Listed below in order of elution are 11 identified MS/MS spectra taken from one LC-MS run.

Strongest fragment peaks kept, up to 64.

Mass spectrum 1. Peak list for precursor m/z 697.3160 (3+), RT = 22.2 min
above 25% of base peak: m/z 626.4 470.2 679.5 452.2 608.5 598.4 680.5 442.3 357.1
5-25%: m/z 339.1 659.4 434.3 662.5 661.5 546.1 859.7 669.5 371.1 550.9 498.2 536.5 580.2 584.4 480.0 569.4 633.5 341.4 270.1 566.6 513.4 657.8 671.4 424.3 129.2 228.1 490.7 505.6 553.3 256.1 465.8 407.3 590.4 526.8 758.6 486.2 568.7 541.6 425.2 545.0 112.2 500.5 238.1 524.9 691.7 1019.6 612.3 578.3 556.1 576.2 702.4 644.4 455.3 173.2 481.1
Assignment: KGC(+57.02)DHGQC(+57.02)GAC(+57.02)TVLVNGTR 90%
Modifications: carbamidomethylation on C3, carbamidomethylation on C8 and carbamidomethylation on C11
Elemental formula: C81H136N30O29S3
Monoisotopic mass: 2088.9252 Da
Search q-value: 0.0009
Neutral mass: 2088.926 Da
Order taken from the database: K1-H5, G6-G9, L14-R19
Assignments:
- 659.4: y6
- 758.6: y7
- 859.7: y8
- 1019.6: y9
- 546.1: y10++
- 598.4: b5
- 536.5: b10++
- 657.8: b12-H2O++
- 691.7: precursor-H2O+++

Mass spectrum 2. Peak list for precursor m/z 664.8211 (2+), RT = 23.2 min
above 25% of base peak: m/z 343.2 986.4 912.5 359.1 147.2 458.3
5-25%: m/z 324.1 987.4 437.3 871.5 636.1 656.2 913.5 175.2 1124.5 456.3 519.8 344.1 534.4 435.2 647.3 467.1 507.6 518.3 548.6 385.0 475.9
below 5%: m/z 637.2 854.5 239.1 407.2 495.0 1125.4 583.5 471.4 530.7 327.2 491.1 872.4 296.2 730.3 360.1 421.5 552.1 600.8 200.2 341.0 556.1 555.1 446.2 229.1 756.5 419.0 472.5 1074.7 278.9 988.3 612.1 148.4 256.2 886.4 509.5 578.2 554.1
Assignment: VRENWADDPAR 99%
Modifications: none
Elemental formula: C56H85N19O19
Monoisotopic mass: 1327.6269 Da
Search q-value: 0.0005
Neutral mass: 1327.628 Da
Order taken from the database: V1-R2, E3-A6, P9-A10
Assignments:
- 175.2: y1
- 343.2: y3
- 458.3: y4
- 256.2: b2
- 756.5: b6
- 871.5: b7
- 986.4: b8
- 229.1: y2-NH3
- 239.1: b2-NH3
- 872.4: b7 isotope
- 987.4: b8 isotope

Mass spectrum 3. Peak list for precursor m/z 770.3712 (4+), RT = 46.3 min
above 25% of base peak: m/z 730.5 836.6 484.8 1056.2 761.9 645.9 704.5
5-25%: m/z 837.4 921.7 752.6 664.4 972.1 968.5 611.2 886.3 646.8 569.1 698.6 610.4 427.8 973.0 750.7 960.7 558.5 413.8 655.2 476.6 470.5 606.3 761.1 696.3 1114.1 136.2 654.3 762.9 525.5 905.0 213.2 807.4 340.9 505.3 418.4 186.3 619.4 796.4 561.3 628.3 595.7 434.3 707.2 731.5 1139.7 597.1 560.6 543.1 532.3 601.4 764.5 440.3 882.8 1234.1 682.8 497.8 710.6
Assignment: TGTRDDAHNPATAVPDPIADSTRPGENFR 90%
Modifications: none
Elemental formula: C128H200N42O47
Monoisotopic mass: 3077.4551 Da
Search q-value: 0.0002
Neutral mass: 3077.456 Da
Order taken from the database: T1-H8, P10-A11, P15-D16, P17-D20, S21-R29
Assignments:
- 532.3: y9++
- 730.5: y13++
- 836.6: y15++
- 886.3: y16++
- 921.7: y17++
- 972.1: y18++
- 1056.2: y20++
- 427.8: b8++
- 968.5: b9
- 484.8: b9++
- 569.1: b11++
- 619.4: b12++
- 655.2: b13++
- 628.3: b6-H2O
- 704.5: b14++ or y20+++

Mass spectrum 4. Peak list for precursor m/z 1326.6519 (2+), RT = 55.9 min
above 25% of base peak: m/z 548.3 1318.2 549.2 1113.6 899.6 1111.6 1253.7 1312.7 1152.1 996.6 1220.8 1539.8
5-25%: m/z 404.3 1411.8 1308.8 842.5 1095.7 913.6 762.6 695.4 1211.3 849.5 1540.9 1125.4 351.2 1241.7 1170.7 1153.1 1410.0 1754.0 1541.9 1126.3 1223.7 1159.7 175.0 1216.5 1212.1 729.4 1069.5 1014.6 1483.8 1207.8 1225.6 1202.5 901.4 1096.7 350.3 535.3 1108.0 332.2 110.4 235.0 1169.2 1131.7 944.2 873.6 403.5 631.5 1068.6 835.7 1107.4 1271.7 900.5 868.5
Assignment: LVHGQC(+57.02)FATVGAVSNPDHMNISLGK 99%
Modifications: carbamidomethylation on C6
Elemental formula: C114H182N34O35S2
Monoisotopic mass: 2651.2948 Da
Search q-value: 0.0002
Neutral mass: 2651.289 Da
Order taken from the database: L1-V2, G4-Q5, T9-V10, P16-D17, S22-G24
Assignments:
- 404.3: y4
- 631.5: y6
- 762.6: y7
- 899.6: y8
- 1111.6: y10
- 1225.6: y11
- 1312.7: y12
- 1411.8: y13
- 1539.8: y15
- 1152.1: y22++
- 1220.8: y23++
- 350.3: b3
- 535.3: b5
- 695.4: b6
- 842.5: b7
- 913.6: b8
- 1113.6: b10
- 1170.7: b11
- 1241.7: b12
- 1541.9: b15
- 1754.0: b17
- 1068.6: b20++
- 1253.7: b24++
- 332.2: b3-H2O
- 1095.7: b10-H2O
- 1223.7: b12-H2O
- 868.5: b17-H2O++
- 996.6: y9-H2O or b9-H2O
- 1014.6: y9 or b9
- 900.5: y8 isotope
- 1096.7: b10-H2O isotope
- 1540.9: y15 isotope

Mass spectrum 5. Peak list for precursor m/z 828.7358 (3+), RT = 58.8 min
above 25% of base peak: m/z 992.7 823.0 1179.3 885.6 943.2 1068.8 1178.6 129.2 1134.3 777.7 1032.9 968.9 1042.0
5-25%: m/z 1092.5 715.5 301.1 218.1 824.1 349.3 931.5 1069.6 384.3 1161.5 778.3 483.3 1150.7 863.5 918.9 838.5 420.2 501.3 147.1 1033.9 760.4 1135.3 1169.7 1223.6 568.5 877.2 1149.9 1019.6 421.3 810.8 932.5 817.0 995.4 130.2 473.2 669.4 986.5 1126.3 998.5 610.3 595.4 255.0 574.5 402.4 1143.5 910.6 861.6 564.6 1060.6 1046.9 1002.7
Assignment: KGDTVVDTDEYIRDGATVEAMAK 99%
Modifications: none
Elemental formula: C104H170N28O40S
Monoisotopic mass: 2483.1850 Da
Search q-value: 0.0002
Neutral mass: 2483.186 Da
Order taken from the database: T8-D9, I12-T17
Assignments:
- 147.1: y1
- 218.1: y2
- 349.3: y3
- 420.2: y4
- 777.7: y14++
- 885.6: y16++
- 943.2: y17++
- 1042.0: y19++
- 1092.5: y20++
- 1149.9: y21++
- 1178.6: y22++
- 501.3: b5
- 715.5: b7
- 931.5: b9
- 1060.6: b10
- 1223.6: b11
- 918.9: b17++
- 968.9: b18++
- 1068.8: b20++
- 1134.3: b21++
- 129.2: y1-H2O
- 384.3: b4-H2O
- 483.3: b5-H2O
- 301.1: b3 or b6++
- 992.7: y18++ or y10
- 1032.9: b19++ or y19-H2O++
- 1169.7: b22++ or y22-H2O++
- 823.0: precursor-H2O+++
- 932.5: b9 isotope

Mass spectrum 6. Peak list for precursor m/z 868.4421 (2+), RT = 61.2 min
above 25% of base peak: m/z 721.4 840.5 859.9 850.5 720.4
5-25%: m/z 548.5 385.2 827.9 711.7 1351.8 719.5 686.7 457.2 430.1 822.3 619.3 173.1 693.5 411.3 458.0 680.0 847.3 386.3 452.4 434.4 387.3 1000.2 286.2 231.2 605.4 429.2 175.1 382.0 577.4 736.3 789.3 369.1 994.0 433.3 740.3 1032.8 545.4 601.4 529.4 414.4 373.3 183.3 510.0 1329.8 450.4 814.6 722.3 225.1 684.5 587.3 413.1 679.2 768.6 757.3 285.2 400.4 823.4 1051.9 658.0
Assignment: RIDYAFAAENPLAER 90%
Modifications: none
Elemental formula: C77H118N22O24
Monoisotopic mass: 1734.8689 Da
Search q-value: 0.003
Neutral mass: 1734.870 Da
Order taken from the database: R1-D3, F6-A7, A8-E14
Assignments:
- 175.1: y1
- 450.4: y8++
- 1351.8: y12
- 385.2: b3
- 548.5: b4
- 619.3: b5
- 601.4: b5-H2O
- 859.9: precursor-H2O++

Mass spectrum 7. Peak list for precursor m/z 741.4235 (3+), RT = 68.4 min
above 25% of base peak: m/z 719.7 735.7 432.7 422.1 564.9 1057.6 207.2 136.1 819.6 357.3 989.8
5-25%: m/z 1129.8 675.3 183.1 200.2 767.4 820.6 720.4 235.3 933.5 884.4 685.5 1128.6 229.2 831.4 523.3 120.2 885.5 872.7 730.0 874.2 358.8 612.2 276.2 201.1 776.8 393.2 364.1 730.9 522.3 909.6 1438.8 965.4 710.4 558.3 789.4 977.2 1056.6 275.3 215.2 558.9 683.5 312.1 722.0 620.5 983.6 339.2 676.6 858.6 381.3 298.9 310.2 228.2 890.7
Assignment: QVEVESLPIVAGQSAVQIAKR 90%
Modifications: none
Elemental formula: C97H168N28O31
Monoisotopic mass: 2221.2430 Da
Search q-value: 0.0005
Neutral mass: 2221.249 Da
Order taken from the database: Q1-V2, S6-V10, S14-R21
Assignments:
- 872.7: y8
- 1057.6: y10
- 1128.6: y11
- 564.9: y11++
- 819.6: y16++
- 884.4: y17++
- 933.5: y18++
- 228.2: b2
- 612.2: b12++
- 983.6: y9-NH3
- 339.2: b3-H2O
- 200.2: a2
- 357.3: b3 or y3-NH3
- 393.2: y7++ or b7++
- 710.4: b14-H2O++ or y14-H2O++
- 719.7: y14++ or b14++
- 735.7: precursor-H2O+++

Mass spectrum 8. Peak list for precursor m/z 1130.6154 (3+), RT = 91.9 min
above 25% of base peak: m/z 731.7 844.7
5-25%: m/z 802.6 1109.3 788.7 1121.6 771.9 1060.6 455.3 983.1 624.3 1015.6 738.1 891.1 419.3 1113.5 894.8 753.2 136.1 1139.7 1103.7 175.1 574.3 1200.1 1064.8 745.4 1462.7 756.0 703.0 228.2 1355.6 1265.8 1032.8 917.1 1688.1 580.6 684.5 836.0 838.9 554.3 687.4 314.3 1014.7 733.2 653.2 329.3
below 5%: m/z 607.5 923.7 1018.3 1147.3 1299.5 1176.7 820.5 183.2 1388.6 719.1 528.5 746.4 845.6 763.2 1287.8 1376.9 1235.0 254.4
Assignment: KVPIPNAVEEVVEQAVPEPPQPVTEATPIVGR 85%; or anything else 15%
Modifications: none
Elemental formula: C152H249N39O48
Monoisotopic mass: 3388.8242 Da
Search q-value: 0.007
Neutral mass: 3388.824 Da
Order taken from the database: K1-V2, P3-V11, V12-E13, Q14-V16, P17-E18, P19-Q21, P22-G31
Assignments:
- 175.1: y1
- 1139.7: y11
- 731.7: y14++
- 1688.1: y16
- 844.7: y16++
- 228.2: b2
- 1176.7: b11
- 703.0: b13++
- 314.3: y3-NH3
- 624.3: y6-H2O
- 1121.6: y11-H2O
- 1060.6: b10-NH3
- 1265.8: b24-H2O++
- 802.6: b15++ or b8-NH3

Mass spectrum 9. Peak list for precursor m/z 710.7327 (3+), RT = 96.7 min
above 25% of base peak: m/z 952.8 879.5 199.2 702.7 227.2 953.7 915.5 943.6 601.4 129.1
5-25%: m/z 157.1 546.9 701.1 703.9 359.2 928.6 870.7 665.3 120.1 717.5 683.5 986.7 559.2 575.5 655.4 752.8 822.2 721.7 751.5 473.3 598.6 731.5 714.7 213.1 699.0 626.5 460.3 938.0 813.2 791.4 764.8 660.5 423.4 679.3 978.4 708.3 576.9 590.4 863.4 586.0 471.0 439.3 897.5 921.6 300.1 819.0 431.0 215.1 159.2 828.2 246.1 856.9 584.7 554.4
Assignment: LLFNDLETQKDVIELLAR 99%
Modifications: none
Elemental formula: C96H160N24O30
Monoisotopic mass: 2129.1732 Da
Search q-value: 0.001
Neutral mass: 2129.176 Da
Order taken from the database: F3-N4, L6-K10, D11-I13, E14-L15, A17-R18
Assignments:
- 246.1: y2
- 359.2: y3
- 601.4: y5
- 928.6: y8
- 764.8: y13++
- 822.2: y14++
- 952.8: y16++
- 227.2: b2
- 157.1: y1-H2O
- 199.2: a2
- 120.1: Imm-F

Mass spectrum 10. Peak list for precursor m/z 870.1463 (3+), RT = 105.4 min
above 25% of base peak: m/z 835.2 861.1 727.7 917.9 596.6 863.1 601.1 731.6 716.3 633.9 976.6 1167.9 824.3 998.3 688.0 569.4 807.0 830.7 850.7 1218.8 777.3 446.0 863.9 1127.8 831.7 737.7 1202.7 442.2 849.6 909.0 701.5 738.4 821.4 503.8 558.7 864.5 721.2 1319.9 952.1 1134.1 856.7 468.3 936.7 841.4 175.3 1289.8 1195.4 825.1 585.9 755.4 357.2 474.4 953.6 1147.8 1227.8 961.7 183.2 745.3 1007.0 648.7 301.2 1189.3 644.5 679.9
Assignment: IKGSHNAILSGIQAADAIFDALVAGR 90%
Modifications: none
Elemental formula: C115H190N34O35
Monoisotopic mass: 2607.4133 Da
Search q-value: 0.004
Neutral mass: 2607.417 Da
Order taken from the database: I1-I8, L9-I12, D16-A17, I18-F19, D20-A24
Assignments:
- 175.3: y1
- 701.5: y7
- 961.7: y9
- 1147.8: y11
- 1218.8: y12
- 1289.8: y13
- 821.4: b8
- 596.6: b12++
- 731.6: b15++
- 1189.3: b24++
- 864.5: precursor-H2O+++

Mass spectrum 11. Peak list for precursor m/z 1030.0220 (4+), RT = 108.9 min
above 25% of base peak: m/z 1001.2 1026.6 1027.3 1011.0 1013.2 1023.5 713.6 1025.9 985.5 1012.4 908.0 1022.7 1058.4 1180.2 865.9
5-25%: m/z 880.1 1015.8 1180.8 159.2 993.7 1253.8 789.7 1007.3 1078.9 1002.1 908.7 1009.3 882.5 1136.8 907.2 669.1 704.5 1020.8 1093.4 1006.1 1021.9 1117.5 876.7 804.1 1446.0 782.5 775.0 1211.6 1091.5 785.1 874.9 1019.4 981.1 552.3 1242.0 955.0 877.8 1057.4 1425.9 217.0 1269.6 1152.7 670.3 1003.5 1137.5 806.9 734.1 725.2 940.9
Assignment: EVALTRDPDVLDTWFSSALWPFSTLGWPDKTPELAR 90%
Modifications: none
Elemental formula: C191H282N46O56
Monoisotopic mass: 4116.0633 Da
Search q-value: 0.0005
Neutral mass: 4116.059 Da
Order taken from the database: E1-P8, D9-T13, W14-F15, P21-L25, G26-W27, P28-R36
Assignments:
- 1026.6: y9
- 1269.6: y11
- 908.0: y16++
- 1001.2: y17++
- 1057.4: y18++
- 1093.4: y19++
- 1136.8: y20++
- 1180.2: y21++
- 882.5: b8
- 713.6: b13++
- 880.1: b15++
- 993.7: b18-H2O++
- 1253.8: y22++ or b33+++
- 1025.9: precursor-H2O++++
- 159.2: Imm-W

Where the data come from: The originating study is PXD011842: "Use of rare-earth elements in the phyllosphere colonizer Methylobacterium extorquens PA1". Sample species: Methylorubrum extorquens PA1. Cells lysed in 8 M urea by sonication, reduced with TCEP, alkylated with iodoacetamide, trypsin-digested, C18-desalted; nanoLC on a 50 cm EASY-Spray C18 column, Orbitrap Fusion DDA top-speed with HCD and ion-trap MS2. Digestion protease: trypsin. Run on Orbitrap Fusion, fragmented with HCD. Expect fragment mass errors of up to 0.5 m/z.